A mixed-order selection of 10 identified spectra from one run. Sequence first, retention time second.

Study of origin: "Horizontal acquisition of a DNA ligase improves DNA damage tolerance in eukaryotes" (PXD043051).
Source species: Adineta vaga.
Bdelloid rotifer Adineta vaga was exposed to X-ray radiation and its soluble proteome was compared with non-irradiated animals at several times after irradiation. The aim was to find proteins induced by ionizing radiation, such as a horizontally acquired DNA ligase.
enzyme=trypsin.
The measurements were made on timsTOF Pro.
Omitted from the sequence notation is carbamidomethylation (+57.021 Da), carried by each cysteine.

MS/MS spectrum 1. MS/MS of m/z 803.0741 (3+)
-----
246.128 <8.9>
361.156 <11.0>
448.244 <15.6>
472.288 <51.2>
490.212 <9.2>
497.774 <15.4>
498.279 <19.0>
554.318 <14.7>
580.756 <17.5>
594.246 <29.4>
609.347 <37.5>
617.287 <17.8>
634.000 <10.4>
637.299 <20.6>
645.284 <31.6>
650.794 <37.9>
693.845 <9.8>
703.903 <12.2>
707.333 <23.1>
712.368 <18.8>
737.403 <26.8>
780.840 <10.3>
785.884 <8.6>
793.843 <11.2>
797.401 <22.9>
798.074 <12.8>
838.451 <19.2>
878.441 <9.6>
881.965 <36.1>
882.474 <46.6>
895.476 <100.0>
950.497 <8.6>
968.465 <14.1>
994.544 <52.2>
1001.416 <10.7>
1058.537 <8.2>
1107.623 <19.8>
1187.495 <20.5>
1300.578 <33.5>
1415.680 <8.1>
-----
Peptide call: CLSFHPSGDWLIVGTQHPVTR (99%)
Fragment annotation: 246.128 is a2, 361.156 is b3, 448.244 is y8 2+, 472.288 is y4, 490.212 is b4-H2O, 497.774 is y9 2+, 498.279 is y9 2+ isotope, 554.318 is y10 2+, 594.246 is b10 2+, 609.347 is y5, 617.287 is a5, 645.284 is b5, 650.794 is b11 2+, 703.903 is y12 2+, 707.333 is b12 2+, 737.403 is y6, 797.401 is prec-NH3 3+, 838.451 is y7, 878.441 is y8-NH3, 881.965 is y16 2+, 882.474 is y16 2+ isotope, 895.476 is y8, 950.497 is y17 2+, 968.465 is b17 2+, 994.544 is y9, 1001.416 is b9, 1058.537 is y19-H2O 2+, 1107.623 is y10, 1187.495 is b10, 1300.578 is b11
RT (min): 63.9

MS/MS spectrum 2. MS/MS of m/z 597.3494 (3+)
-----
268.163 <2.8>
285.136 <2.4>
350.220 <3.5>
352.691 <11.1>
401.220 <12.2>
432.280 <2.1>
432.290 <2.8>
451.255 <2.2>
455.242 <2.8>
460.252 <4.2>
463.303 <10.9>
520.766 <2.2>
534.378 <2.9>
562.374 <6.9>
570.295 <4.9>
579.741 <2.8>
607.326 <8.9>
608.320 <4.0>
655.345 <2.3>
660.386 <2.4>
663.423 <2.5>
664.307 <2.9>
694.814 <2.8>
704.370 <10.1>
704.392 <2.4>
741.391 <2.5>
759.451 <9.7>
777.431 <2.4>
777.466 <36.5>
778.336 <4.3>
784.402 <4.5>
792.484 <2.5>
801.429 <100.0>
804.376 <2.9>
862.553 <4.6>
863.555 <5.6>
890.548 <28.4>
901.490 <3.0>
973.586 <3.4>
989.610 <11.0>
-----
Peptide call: VHLLVTNLVPPFLDGR (99%)
Fragment annotation: 350.220 is b3, 352.691 is y6 2+, 401.220 is y7 2+, 460.252 is y4, 463.303 is b4, 534.378 is a5, 562.374 is b5, 570.295 is internal PPFLD, 607.326 is y5, 663.423 is b6, 704.370 is y6, 759.451 is b7-H2O, 777.466 is b7, 784.402 is y7-NH3, 801.429 is y7, 862.553 is a8, 890.548 is b8, 989.610 is b9
RT (min): 85.1

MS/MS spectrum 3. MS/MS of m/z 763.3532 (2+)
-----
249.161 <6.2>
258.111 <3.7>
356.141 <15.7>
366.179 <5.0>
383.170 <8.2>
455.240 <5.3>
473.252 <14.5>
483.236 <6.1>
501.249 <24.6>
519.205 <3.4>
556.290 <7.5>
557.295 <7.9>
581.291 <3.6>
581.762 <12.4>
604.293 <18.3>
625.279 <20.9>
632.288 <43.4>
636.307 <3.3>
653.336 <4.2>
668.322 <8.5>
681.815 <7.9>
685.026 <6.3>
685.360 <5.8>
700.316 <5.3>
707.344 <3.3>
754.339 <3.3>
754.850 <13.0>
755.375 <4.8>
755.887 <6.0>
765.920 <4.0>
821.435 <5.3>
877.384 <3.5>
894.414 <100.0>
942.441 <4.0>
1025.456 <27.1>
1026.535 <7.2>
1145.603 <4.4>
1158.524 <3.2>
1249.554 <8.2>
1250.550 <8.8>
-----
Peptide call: YISHMPESFQMR (99%)
Fragment annotation: 249.161 is a2, 356.141 is internal SHM, 473.252 is a4, 483.236 is b4-H2O, 501.249 is b4, 581.291 is y4, 581.762 is y9 2+, 604.293 is a5, 625.279 is y10 2+, 632.288 is b5, 668.322 is y5, 681.815 is y11 2+, 754.339 is prec-H2O 2+, 754.850 is prec-NH3 2+, 877.384 is y7-NH3, 894.414 is y7, 1025.456 is y8, 1249.554 is y10, 1250.550 is y10 isotope
RT (min): 39.9

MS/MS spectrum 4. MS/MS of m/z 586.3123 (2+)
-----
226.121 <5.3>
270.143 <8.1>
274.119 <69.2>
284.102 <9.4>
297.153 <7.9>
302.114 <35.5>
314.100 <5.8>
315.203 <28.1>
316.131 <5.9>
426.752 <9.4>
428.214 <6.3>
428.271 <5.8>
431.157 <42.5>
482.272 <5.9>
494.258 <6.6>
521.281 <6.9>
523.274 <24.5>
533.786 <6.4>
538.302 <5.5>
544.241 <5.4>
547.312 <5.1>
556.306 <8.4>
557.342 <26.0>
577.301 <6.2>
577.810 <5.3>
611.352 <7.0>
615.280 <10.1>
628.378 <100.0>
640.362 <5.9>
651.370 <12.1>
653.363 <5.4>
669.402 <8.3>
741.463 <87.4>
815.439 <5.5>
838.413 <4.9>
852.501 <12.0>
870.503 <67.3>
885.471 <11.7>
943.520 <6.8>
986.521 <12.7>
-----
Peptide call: DWEIANKPAK (99%)
Fragment annotation: 274.119 is a2, 284.102 is b2-H2O, 302.114 is b2, 315.203 is y3, 316.131 is internal WE, 426.752 is y8-H2O 2+, 428.214 is internal EIAN, 431.157 is b3, 544.241 is b4, 557.342 is y5, 577.301 is prec-H2O 2+, 611.352 is y6-NH3, 615.280 is b5, 628.378 is y6, 741.463 is y7, 852.501 is y8-H2O, 870.503 is y8
RT (min): 23.9

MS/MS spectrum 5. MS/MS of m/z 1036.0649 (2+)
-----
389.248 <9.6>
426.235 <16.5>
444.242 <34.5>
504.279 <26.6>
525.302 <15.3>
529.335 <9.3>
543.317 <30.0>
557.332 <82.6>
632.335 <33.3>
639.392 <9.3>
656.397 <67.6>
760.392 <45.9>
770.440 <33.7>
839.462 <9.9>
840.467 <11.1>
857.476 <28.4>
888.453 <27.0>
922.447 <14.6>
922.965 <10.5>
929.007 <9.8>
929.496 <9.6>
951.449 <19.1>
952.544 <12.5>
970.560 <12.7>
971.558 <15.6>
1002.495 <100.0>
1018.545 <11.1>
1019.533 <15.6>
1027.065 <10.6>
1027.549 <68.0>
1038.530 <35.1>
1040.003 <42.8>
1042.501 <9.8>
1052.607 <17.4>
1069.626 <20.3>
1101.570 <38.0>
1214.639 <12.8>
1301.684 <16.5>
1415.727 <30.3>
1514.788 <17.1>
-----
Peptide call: ITTQIVNSLVNQQQDTLR (99%)
Fragment annotation: 389.248 is y3, 426.235 is b4-H2O, 444.242 is b4, 504.279 is y4, 529.335 is a5, 557.332 is b5, 632.335 is y5, 656.397 is b6, 760.392 is y6, 770.440 is b7, 839.462 is b8-H2O, 857.476 is b8, 888.453 is y7, 929.007 is y16 2+, 952.544 is b9-H2O, 970.560 is b9, 1002.495 is y8, 1027.065 is prec-H2O 2+, 1027.549 is prec-NH3 2+, 1052.607 is b10-NH3, 1069.626 is b10, 1101.570 is y9, 1214.639 is y10, 1301.684 is y11, 1415.727 is y12, 1514.788 is y13
RT (min): 64.2

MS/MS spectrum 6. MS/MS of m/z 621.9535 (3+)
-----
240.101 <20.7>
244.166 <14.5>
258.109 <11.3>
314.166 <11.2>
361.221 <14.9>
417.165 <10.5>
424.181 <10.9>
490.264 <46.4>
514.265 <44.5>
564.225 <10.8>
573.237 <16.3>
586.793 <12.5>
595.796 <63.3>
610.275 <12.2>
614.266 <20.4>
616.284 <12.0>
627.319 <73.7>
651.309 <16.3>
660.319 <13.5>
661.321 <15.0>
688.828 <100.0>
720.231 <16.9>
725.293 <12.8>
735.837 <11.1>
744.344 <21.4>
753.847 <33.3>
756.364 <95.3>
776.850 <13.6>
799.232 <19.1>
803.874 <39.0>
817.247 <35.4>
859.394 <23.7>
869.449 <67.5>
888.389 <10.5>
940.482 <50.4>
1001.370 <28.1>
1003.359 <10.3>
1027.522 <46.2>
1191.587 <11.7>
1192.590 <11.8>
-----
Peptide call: EQTEGEYSALEHESVR (99%)
Fragment annotation: 240.101 is b2-H2O, 258.109 is b2, 314.166 is y5 2+, 361.221 is y3, 417.165 is internal TEGE, 490.264 is y4, 514.265 is y9 2+, 586.793 is y10-H2O 2+, 595.796 is y10 2+, 616.284 is prec-NH3 3+, 627.319 is y5, 651.309 is y11-H2O 2+, 660.319 is y11 2+, 688.828 is y12 2+, 744.344 is y13-H2O 2+, 756.364 is y6, 803.874 is y14 2+, 859.394 is y15-NH3 2+, 869.449 is y7, 940.482 is y8, 1027.522 is y9
RT (min): 32.5

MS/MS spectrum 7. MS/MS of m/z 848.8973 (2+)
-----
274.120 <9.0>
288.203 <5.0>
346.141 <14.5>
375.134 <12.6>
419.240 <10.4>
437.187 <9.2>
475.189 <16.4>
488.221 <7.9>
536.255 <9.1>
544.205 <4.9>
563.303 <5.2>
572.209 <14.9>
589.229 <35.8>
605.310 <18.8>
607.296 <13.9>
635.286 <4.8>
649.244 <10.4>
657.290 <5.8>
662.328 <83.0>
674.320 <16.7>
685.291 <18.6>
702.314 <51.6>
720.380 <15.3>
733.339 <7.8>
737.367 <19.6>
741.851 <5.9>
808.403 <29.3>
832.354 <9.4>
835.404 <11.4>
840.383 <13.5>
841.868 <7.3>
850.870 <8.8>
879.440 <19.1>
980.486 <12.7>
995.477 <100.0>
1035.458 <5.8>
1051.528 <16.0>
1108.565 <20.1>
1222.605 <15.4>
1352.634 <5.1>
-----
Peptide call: DVMENIFWGGEMLR (99%)
Fragment annotation: 288.203 is y2, 346.141 is b3, 375.134 is internal MEN, 419.240 is y3, 475.189 is b4, 488.221 is internal MENI, 572.209 is b5-NH3, 589.229 is b5, 605.310 is y5, 662.328 is y6, 674.320 is a6, 685.291 is b6-NH3, 702.314 is b6, 733.339 is y12-NH3 2+, 741.851 is y12 2+, 832.354 is b7-NH3, 840.383 is prec-NH3 2+, 995.477 is y8, 1035.458 is b8, 1108.565 is y9, 1222.605 is y10
RT (min): 92.2

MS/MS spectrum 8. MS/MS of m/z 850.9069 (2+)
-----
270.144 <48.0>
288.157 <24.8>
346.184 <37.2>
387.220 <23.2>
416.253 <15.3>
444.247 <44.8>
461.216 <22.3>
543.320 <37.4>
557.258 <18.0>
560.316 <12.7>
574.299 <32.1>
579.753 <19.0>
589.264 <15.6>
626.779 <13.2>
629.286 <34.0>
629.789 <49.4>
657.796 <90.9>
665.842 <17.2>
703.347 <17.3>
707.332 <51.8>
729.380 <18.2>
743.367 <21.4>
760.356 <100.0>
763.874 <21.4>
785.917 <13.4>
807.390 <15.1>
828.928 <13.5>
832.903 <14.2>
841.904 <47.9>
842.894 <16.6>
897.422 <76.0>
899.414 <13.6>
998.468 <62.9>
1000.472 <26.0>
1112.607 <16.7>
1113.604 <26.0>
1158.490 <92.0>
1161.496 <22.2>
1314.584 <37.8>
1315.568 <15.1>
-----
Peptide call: SSLVGVCTHGELDNGR (99%)
Fragment annotation: 270.144 is b3-H2O, 288.157 is b3, 346.184 is y3, 387.220 is b4, 416.253 is a5, 444.247 is b5, 461.216 is y4, 543.320 is b6, 557.258 is y5-NH3, 574.299 is y5, 579.753 is y10 2+, 629.286 is y11 2+, 629.789 is y11 2+ isotope, 657.796 is y12 2+, 703.347 is b7, 707.332 is y13 2+, 760.356 is y7, 763.874 is y14 2+, 807.390 is y15 2+, 841.904 is prec-H2O 2+, 897.422 is y8, 998.468 is b10, 1158.490 is y10, 1314.584 is y12
RT (min): 30.9

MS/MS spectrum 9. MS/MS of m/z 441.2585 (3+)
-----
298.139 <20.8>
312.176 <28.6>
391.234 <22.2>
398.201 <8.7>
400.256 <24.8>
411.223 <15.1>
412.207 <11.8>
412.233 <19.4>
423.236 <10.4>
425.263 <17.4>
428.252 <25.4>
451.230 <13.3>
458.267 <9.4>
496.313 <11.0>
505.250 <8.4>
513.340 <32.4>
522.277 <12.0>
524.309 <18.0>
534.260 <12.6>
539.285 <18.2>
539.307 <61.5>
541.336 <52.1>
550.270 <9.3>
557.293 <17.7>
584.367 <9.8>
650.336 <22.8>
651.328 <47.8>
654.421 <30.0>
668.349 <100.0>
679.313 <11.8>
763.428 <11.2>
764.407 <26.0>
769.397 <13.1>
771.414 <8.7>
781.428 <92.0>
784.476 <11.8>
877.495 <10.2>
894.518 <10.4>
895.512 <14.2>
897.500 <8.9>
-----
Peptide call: KADILLENLHR (99%)
Fragment annotation: 298.139 is b3-NH3, 312.176 is y2, 400.256 is a4, 411.223 is b4-NH3, 425.263 is y3, 428.252 is b4, 513.340 is a5, 522.277 is y4-NH3, 524.309 is b5-NH3, 539.307 is y4, 541.336 is b5, 650.336 is y5-H2O, 651.328 is y5-NH3, 654.421 is b6, 668.349 is y5, 763.428 is y6-H2O, 764.407 is y6-NH3, 781.428 is y6, 877.495 is y7-NH3, 894.518 is y7, 897.500 is b8
RT (min): 32.8

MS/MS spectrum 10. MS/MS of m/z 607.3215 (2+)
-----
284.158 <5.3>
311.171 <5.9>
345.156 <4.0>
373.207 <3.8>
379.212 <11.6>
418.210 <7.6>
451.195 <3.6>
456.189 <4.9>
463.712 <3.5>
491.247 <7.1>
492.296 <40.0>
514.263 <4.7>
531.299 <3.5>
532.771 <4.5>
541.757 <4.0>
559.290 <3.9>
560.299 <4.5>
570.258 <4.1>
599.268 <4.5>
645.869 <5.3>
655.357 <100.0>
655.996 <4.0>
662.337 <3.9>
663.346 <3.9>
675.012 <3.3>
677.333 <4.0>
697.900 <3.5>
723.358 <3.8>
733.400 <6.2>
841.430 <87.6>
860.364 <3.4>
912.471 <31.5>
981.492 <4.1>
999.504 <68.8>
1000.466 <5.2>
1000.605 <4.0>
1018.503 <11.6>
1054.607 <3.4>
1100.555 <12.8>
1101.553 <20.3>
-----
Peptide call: LTSAWYLFGR (99%)
Fragment annotation: 284.158 is b3-H2O, 345.156 is internal SAW, 373.207 is b4, 379.212 is y3, 491.247 is y8-H2O 2+, 492.296 is y4, 559.290 is b5, 655.357 is y5, 841.430 is y6, 912.471 is y7, 981.492 is y8-H2O, 999.504 is y8, 1100.555 is y9
RT (min): 71.0